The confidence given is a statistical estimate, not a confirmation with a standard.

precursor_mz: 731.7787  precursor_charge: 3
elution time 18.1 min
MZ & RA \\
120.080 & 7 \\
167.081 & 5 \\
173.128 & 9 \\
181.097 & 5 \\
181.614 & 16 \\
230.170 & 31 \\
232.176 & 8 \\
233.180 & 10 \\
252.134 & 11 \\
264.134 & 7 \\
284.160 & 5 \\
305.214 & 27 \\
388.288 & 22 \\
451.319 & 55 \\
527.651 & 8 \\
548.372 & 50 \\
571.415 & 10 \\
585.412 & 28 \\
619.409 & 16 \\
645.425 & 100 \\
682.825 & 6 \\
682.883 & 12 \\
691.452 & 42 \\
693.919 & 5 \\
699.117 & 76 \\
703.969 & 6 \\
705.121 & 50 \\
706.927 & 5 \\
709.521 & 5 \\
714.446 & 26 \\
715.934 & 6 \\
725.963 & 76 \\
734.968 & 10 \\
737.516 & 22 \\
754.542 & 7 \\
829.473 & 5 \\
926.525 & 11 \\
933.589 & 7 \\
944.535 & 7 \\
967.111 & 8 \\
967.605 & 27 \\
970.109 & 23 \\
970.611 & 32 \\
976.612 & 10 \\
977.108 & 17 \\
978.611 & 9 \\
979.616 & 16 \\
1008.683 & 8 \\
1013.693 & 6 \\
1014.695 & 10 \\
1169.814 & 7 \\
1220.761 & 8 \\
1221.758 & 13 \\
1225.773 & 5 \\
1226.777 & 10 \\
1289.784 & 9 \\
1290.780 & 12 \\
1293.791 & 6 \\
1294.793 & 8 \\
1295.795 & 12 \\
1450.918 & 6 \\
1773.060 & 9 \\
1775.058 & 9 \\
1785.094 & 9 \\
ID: (+304.21)-K(+304.21)K(+304.21)PDS(+79.97)PPK(+304.21) - very high
Modifications: a TMTpro tag on the N-terminus, a TMTpro tag on K1, a TMTpro tag on K2, phosphorylation on S5 and a TMTpro tag on K8; Elemental formula: C72[13C]28H170N15[15N]8O27P; Calculated monoisotopic mass: 2192.3076 Da; Mass error: +3.0 ppm; Matched intensity: 49%; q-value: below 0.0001; Protein's organism: Homo sapiens; Neutral mass: 2192.314 Da; Order not shown by the fragments: P3-D4
Identified fragments: [(645.43, "y3"), (699.12, "parent-H3PO4³⁺"), (725.96, "b5-H3PO4²⁺"), (451.32, "y1"), (548.37, "y2"), (691.45, "b4²⁺"), (585.41, "b2²⁺"), (305.21, "whole tag"), (714.45, "y4-H3PO4"), (737.52, "b1"), (926.53, "y6-H3PO4"), (1169.81, "b2"), (1450.92, "b5-H3PO4"), (709.52, "a1"), (829.47, "y5-H3PO4")]

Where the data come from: The sample comes from Homo sapiens. The enzyme used for digestion was trypsin. The instrument was Orbitrap Eclipse, and the fragmentation method was HCD.